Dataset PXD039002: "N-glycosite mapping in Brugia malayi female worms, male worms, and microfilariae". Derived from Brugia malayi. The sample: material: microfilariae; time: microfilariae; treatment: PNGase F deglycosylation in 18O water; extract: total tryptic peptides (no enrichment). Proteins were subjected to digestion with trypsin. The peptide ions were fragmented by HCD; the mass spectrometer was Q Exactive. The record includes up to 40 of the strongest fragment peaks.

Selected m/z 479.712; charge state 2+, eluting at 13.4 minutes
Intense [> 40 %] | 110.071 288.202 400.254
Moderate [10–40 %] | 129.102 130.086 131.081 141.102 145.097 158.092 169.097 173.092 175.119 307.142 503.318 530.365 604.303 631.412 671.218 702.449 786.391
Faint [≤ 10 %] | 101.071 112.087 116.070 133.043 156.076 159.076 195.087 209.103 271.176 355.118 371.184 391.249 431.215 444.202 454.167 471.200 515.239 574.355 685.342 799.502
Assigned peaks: [(175.12, "y1 +R"), (288.20, "y2 +L"), (604.30, "y5 +SND"), (371.18, "y6++ +H"), (355.12, "b3 +C[Carbamidomethyl]GH"), (671.22, "b6 +SND"), (158.09, "y1-NH3"), (271.18, "y2-NH3"), (133.04, "a1"), (471.20, "p-NH3++"), (195.09, "internal-GH"), (454.17, "internal-HSND"), (110.07, "H immonium"), (112.09, "R-NH3 immonium")]
Plausible peptides:
* C[Carbamidomethyl]GHSNDLR (prob. 95%)
Elemental formula: C36H59N15O14S; Calculated monoisotopic mass: 957.4087 Da; Cleavages seen: 4 of 7; Measured neutral mass: 957.409 Da; Order not fixed by the main ion series: C1-G2, S4-D6